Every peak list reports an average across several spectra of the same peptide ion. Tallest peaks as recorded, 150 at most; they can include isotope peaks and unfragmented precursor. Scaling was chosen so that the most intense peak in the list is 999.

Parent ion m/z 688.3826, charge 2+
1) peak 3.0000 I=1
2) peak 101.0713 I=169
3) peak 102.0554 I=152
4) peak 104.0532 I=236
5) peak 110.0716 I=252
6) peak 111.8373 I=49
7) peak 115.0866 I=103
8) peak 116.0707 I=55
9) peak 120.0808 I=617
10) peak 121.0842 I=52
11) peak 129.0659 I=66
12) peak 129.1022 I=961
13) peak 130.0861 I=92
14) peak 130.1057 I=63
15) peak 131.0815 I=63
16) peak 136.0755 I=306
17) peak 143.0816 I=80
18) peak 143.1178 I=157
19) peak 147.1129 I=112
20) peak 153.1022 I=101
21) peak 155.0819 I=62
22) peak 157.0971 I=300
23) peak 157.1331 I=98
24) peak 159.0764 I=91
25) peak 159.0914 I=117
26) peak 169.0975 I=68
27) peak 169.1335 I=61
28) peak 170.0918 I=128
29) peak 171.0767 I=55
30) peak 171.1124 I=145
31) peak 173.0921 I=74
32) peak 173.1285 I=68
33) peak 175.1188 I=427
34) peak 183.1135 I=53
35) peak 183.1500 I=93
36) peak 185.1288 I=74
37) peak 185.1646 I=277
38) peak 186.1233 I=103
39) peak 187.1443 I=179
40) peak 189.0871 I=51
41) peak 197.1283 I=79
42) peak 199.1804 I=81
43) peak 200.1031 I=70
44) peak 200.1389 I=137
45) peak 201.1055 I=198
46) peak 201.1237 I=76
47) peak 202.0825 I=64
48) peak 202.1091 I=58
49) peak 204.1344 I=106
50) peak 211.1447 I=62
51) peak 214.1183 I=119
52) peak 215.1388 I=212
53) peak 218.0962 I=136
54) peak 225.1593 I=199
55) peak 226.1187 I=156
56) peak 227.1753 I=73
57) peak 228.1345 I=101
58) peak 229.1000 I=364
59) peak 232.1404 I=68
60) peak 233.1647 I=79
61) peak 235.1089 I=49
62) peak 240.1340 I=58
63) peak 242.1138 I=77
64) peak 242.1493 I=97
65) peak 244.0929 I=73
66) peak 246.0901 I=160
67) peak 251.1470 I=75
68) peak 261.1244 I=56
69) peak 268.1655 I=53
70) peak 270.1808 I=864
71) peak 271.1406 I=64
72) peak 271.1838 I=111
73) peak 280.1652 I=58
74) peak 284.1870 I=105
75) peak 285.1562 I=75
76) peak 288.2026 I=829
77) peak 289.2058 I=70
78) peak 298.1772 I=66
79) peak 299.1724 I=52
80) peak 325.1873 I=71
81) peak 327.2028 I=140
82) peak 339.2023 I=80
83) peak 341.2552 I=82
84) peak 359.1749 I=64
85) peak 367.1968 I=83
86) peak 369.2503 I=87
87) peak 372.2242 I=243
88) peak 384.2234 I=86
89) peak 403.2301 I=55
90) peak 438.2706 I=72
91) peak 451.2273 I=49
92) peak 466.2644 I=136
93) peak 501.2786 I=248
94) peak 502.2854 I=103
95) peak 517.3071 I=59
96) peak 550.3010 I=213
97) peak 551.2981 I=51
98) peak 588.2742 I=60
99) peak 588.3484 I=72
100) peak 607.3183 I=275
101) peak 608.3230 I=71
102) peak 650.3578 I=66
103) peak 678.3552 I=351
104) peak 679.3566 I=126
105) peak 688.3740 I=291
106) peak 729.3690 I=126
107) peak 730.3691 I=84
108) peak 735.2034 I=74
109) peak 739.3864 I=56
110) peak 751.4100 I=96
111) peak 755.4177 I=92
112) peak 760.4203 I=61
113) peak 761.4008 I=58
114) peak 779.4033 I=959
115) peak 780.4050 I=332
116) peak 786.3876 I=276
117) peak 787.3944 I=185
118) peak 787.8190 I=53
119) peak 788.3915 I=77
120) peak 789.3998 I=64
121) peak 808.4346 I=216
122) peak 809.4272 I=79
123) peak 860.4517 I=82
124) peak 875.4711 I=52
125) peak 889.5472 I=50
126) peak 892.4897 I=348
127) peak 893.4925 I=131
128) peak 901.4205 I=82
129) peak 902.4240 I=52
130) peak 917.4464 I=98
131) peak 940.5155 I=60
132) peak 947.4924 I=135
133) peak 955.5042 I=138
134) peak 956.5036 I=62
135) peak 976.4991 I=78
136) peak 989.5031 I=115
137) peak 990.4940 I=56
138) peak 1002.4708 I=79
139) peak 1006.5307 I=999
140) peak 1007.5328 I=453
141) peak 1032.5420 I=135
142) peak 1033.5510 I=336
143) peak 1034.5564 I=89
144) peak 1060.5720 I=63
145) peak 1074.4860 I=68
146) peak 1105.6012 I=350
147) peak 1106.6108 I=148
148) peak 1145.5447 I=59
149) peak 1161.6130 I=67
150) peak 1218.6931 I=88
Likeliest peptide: GVLVN[+0.9840]ITAGFDLR
Certainty: 0.99
Modified residues: deamidation on N5
Chemical formula: C62H102N16O19
Monoisotopic mass: 1374.7507 Da
Share of listed intensity explained: 36%
Cleavages seen: 11 of 12
From protein: Cell division protein FtsZ (ftsZ, P0A9A6)
Residues: 259-271
Order not shown by the fragments: G1-V2
Peak identities: imm. F (120.08), imm. F isotope (121.08), a2 (129.10), a2 isotope (130.11), b2 (157.10), y1 (175.12), b3 (270.18), b3 isotope (271.18), y2 (288.20), y2 isotope (289.21), a4 (341.26), b4 (369.25), y3 (403.23), b5-H2O (466.26), y4 (550.30), y4 isotope (551.30), y5 (607.32), y5 isotope (608.32), y6 (678.36), y6 isotope (679.36), parent 2+ (688.37), y7 (779.40), y7 isotope (780.41), y8 (892.49), y8 isotope (893.49), y9-H2O (989.50), y9-NH3 (990.49)

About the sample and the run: In terms of species, the sample is from Escherichia coli. The spectra were recorded with HCD fragmentation.